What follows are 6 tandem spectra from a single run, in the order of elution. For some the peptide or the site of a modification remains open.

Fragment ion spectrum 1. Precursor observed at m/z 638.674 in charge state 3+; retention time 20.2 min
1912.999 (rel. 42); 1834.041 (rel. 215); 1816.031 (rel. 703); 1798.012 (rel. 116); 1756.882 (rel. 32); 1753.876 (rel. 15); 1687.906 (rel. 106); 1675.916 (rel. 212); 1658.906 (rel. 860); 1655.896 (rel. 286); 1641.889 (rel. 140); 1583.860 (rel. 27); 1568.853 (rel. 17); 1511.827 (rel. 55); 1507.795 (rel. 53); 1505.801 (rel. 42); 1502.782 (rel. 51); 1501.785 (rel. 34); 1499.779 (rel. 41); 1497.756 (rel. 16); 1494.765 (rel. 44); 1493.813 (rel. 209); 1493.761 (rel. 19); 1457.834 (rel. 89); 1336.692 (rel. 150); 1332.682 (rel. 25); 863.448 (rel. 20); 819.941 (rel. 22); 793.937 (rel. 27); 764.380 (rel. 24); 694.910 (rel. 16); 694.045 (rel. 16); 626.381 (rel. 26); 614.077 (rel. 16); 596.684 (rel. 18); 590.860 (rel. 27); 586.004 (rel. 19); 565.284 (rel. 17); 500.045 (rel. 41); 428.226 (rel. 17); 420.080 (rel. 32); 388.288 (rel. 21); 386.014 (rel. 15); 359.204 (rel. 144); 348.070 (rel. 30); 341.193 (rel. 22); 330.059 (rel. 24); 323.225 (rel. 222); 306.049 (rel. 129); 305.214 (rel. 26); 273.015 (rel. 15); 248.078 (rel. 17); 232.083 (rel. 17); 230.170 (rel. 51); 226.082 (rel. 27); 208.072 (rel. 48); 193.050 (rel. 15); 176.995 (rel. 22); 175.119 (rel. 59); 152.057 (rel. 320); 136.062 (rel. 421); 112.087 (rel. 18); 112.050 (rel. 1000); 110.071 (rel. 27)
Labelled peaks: immonium H (110.07), immonium R-NH3 (112.09), y1+ (175.12), whole tag (305.21), y3-H2O+ (341.19), y3+ (359.20), y4-H3PO4+ (428.23), y5-H3PO4+ (565.28), b5++ (590.86), b6++ (626.38), b7++ (694.91), y7-H3PO4+ (764.38), y8-H3PO4+ (863.45), b8-H3PO4+ (1457.83)
Call: (tmtpro)-K(tmtpro)SEVQAHS(ph)PSR
Confidence in the match: strong
Other contenders: -
Matched intensity: 8%; Backbone bonds with an ion: 5 of 10; Residues whose order the peaks leave open: K1-Q5, P9-S10

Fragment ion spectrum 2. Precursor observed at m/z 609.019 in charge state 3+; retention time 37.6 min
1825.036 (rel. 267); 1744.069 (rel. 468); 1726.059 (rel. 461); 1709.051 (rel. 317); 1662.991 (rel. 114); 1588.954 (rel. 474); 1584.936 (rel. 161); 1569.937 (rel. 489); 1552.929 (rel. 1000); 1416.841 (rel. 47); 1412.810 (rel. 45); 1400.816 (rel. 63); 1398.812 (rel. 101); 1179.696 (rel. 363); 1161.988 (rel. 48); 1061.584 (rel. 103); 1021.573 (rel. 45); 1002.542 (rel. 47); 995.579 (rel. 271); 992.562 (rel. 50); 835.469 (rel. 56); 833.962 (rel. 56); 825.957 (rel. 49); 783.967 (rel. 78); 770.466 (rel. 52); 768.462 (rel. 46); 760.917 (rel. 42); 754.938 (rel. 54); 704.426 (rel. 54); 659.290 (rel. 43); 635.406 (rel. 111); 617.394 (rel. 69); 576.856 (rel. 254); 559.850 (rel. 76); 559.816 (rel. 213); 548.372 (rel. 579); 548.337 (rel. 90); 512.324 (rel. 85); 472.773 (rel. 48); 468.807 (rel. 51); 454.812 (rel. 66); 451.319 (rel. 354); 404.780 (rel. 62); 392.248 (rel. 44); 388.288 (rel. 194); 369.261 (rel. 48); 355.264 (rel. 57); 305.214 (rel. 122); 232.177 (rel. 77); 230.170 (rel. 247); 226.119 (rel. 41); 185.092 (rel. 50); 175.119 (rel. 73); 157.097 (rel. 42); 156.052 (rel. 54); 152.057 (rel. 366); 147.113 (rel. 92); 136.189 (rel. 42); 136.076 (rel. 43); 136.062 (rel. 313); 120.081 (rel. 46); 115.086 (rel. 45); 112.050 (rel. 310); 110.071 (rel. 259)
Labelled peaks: whole tag (305.21), b1++ (369.26), b2++ (404.78), y1+ (451.32), b3++ (468.81), b4++ (512.32), y2+ (548.37), y3-H2O+ (617.39), y3+ (635.41), y4-H3PO4+ (704.43), b6-H3PO4+ (1179.70), p+ (1825.04)
Call: (tmtpro)-K(tmtpro)AQSS(ph)SPK(tmtpro)
Confidence in the match: moderate
Other contenders: (tmtpro)-K(tmtpro)AQSSS(ph)PK(tmtpro) - very weak
Positional isomers that this scan does not fully resolve.

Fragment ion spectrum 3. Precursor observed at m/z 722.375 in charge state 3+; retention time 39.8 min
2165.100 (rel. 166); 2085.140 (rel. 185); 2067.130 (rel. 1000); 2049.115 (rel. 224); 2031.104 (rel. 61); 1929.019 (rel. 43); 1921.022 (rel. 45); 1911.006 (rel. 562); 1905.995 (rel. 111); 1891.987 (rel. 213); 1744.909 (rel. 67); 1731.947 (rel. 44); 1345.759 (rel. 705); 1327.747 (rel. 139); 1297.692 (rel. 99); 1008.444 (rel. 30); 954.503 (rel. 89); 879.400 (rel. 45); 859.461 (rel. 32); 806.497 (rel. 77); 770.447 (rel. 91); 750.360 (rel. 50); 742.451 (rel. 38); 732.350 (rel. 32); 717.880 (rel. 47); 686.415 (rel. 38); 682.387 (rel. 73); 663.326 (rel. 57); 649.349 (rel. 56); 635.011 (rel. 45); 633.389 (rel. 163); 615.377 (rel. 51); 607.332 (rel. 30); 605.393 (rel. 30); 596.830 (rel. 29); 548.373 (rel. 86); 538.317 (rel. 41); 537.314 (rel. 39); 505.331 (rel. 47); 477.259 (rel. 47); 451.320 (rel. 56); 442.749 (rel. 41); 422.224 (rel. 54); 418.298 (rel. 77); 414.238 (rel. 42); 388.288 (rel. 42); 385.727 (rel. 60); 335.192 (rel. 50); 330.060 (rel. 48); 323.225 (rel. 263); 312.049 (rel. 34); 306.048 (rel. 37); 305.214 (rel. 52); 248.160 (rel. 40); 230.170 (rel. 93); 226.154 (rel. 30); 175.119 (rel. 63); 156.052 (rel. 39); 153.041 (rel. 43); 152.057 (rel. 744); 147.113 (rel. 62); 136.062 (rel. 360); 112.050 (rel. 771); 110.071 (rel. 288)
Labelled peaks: immonium H (110.07), whole tag (305.21), b4++ (385.73), b5++ (414.24), b1+ (418.30), b6++ (442.75), y1+ (451.32), b7-H3PO4++ (477.26), b2+ (505.33), a3+ (605.39), b3-H2O+ (615.38), b3+ (633.39), y11-H3PO4++ (649.35), y12-H3PO4++ (717.88), a4+ (742.45), b4+ (770.45), y11-H3PO4+ (1297.69), p+ (2165.10)
Call: (tmtpro)-ISQHGGS(ph)STSLSSTK(tmtpro)
Confidence in the match: very weak
Other contenders: (tmtpro)-ISQHGGSSTSLS(ph)STK(tmtpro) - very weak; (tmtpro)-ISQHGGSSTSLSS(ph)TK(tmtpro) - very weak; (tmtpro)-ISQHGGSSTSLSST(ph)K(tmtpro) - very weak
Positional isomers that this scan does not fully resolve.

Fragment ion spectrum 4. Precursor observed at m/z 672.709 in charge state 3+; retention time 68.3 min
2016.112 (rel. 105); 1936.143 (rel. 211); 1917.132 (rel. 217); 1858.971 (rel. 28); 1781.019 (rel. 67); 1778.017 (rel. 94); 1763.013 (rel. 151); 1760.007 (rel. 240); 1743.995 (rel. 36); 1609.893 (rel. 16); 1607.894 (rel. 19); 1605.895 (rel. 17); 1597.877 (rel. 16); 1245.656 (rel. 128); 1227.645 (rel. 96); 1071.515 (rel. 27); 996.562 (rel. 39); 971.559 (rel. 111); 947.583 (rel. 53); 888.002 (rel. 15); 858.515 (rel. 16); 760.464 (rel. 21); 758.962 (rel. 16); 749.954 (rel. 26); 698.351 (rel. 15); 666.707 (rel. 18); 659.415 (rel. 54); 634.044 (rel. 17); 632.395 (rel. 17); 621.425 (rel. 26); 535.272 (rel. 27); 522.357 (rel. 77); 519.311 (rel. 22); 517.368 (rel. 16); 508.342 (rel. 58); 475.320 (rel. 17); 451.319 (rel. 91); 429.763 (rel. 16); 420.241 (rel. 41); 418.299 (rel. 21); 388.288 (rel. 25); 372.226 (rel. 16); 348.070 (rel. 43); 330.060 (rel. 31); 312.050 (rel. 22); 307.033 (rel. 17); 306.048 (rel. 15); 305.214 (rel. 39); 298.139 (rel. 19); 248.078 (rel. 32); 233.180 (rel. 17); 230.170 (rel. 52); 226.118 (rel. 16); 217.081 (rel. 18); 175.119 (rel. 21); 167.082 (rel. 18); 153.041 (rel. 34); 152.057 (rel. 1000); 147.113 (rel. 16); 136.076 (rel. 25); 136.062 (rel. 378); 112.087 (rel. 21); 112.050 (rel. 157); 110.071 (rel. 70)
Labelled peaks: immonium R-NH3 (112.09), whole tag (305.21), b1+ (420.24), y1+ (451.32), y2+ (508.34), b2+ (519.31), b6++ (535.27), y3+ (621.43), b3+ (632.40), p-H2O+++ (666.71), b9++ (698.35), y11-H3PO4++ (749.95), y6+ (947.58), b6-H3PO4+ (971.56), p+ (2016.11)
Call: (tmtpro)-DVINRS(ph)PTQLGK(tmtpro)
Confidence in the match: strong
Other contenders: -
Matched intensity: 15%; Backbone bonds with an ion: 7 of 11; Residues whose order the peaks leave open: N4-S6, P7-Q9

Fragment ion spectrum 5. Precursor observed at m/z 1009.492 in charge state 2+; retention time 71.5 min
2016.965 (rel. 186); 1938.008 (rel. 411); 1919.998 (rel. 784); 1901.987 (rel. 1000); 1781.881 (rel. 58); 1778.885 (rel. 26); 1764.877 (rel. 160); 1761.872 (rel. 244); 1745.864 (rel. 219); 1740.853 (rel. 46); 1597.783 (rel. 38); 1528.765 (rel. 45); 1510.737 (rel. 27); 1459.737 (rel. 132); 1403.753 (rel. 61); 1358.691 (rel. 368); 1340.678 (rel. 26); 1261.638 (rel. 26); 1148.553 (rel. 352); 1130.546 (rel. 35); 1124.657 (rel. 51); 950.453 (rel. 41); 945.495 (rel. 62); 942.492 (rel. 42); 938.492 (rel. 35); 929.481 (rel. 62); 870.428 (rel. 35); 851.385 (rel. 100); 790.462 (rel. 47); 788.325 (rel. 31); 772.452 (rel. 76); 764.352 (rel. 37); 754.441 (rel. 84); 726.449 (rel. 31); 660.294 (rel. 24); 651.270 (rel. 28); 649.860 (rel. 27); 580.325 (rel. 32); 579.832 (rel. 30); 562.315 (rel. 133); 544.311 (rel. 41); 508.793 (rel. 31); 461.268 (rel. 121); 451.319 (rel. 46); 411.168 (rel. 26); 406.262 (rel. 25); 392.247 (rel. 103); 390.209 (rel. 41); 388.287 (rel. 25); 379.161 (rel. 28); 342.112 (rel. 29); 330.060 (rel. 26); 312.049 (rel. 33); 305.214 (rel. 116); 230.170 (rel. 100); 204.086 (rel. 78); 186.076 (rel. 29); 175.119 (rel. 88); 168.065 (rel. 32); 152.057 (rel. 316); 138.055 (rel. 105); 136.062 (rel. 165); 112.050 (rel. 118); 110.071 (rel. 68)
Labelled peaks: y1+ (175.12), whole tag (305.21), y3+ (390.21), b1+ (392.25), b2-H3PO4+ (461.27), b3-H3PO4+ (562.32), b3+ (660.29), y7+ (764.35), b5-H3PO4+ (772.45), y8+ (851.39), b5+ (870.43), y9+ (950.45), y11-H2O+ (1130.55), y11+ (1148.55), y12+ (1261.64), y13-H2O+ (1340.68), y13+ (1358.69), y14+ (1459.74), y15-H3PO4+ (1528.77)
Call: (tmtpro)-SS(ph)TPLPTVSSSAENTR
Confidence in the match: strong
Other contenders: (tmtpro)-SST(ph)PLPTVSSSAENTR - very weak
Positional isomers that this scan does not fully resolve.
Matched intensity: 27%; Backbone bonds with an ion: 10 of 15; Residues whose order the peaks leave open: P6-T7, S10-E13, N14-T15

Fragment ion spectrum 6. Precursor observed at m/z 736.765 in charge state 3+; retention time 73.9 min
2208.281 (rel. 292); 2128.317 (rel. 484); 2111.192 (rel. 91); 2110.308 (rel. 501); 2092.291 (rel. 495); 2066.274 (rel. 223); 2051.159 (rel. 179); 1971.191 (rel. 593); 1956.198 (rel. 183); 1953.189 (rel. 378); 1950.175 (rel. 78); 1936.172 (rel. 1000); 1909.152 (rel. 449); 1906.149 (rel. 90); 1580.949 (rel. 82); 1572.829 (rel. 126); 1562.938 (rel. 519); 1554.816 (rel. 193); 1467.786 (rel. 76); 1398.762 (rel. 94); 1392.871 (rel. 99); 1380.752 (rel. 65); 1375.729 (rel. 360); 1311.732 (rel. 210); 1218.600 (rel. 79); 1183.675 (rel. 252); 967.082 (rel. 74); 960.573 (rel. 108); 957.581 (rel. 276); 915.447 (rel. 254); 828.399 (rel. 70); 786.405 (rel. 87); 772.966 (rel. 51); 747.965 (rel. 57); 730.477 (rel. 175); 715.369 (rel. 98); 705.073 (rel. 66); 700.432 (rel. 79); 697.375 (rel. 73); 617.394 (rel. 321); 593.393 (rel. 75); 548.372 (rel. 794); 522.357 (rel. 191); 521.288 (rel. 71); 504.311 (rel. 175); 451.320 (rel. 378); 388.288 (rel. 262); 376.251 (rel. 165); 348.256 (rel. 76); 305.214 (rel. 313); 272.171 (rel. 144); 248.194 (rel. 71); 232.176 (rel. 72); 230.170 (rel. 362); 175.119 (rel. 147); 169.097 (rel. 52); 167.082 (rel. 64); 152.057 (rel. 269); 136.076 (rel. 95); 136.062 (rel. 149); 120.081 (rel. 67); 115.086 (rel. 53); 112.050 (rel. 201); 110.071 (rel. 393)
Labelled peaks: whole tag (305.21), a1+ (348.26), b1+ (376.25), y1+ (451.32), b2+ (504.31), y2+ (548.37), b3+ (617.39), y3+ (715.37), b4+ (730.48), b6+ (960.57), b7+ (1392.87), b9-H3PO4+ (1562.94), p+ (2208.28)
Call: (tmtpro)-AQIITEK(tmtpro)TS(ph)PK(tmtpro)
Confidence in the match: very strong
Other contenders: -
Matched intensity: 26%; Backbone bonds with an ion: 9 of 10; Residues whose order the peaks leave open: T5-E6

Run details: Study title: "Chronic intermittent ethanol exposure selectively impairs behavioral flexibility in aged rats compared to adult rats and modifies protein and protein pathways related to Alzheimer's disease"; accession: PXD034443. The biological material was derived from Rattus norvegicus. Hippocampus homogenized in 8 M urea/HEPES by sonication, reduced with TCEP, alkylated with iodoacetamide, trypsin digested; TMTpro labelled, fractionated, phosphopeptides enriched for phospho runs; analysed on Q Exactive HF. Experimental condition: material: hippocampus; time: young adult (8 weeks old at start); extract: phosphopeptide enrichment; tmt mix: ethanol gavage and water gavage rats; fraction: 10. Digest: trypsin. The spectra were recorded on Q Exactive HF.